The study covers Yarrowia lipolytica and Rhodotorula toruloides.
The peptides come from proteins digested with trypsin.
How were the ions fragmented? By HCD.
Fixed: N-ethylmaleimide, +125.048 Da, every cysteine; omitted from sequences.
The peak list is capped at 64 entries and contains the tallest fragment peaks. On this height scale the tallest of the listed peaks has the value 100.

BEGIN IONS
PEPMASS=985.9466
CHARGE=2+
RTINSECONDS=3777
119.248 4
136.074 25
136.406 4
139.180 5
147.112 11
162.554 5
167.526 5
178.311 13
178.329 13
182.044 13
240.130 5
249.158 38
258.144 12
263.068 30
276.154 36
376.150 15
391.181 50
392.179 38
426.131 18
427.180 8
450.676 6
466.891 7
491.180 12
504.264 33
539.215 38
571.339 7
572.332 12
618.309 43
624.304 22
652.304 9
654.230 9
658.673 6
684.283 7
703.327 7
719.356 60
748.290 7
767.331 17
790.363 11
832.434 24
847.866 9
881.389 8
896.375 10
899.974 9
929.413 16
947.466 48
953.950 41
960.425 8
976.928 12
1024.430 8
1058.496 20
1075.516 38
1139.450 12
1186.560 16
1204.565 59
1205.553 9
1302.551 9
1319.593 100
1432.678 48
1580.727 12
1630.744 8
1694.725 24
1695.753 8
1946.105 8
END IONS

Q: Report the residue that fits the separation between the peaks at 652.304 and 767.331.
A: The spacing comes out at 115.027. That corresponds to aspartate (D), residue mass 115.027.

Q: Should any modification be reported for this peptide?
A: Yes; oxidation on M4.

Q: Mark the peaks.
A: 147.112 (y1), 276.154 (y2), 391.181 (y3), 504.264 (y4), 618.309 (y5), 719.356 (y6), 832.434 (y7), 947.466 (y8), 1075.516 (y9), 1204.565 (y10), 1319.593 (y11), 1432.678 (y12), 790.363 (y13^2), 1694.725 (y14), 847.866 (y14^2), 929.413 (y15^2), 392.179 (b3), 539.215 (b4), 652.304 (b5), 767.331 (b6), 896.375 (b7), 1024.430 (b8), 1139.450 (b9), 1580.727 (b13), 1695.753 (b14), 258.144 (y2-H2O), 1058.496 (y9-NH3), 1186.560 (y10-H2O), 1302.551 (y11-NH3), 1630.744 (y14-CH4SO), 703.327 (b6-CH4SO), 960.425 (b8-CH4SO), 249.158 (a2), 624.304 (a5), 953.950 (precursor-CH4SO^2), 976.928 (precursor-H2O^2), 263.068 (internal DM[+15.9949]), 376.150 (internal DM[+15.9949]L), 426.131 (internal YDM[+15.9949]), 491.180 (internal DM[+15.9949]LD), 136.074 (imm(Y))

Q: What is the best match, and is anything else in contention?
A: LYDM[+15.9949]LDEQDLTNLDEK
Match probability: 0.99

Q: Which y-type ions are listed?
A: y1, y2, y3, y4, y5, y6, y7, y8, y9, y10, y11, y12, y13, y14 and y15.

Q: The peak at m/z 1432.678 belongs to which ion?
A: The peak at m/z 1432.678 comes from y12, that is, the last 12 residues (LDEQDLTNLDEK), charge 1+.

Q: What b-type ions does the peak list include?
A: b3, b4, b5, b6, b7, b8, b9, b13 and b14.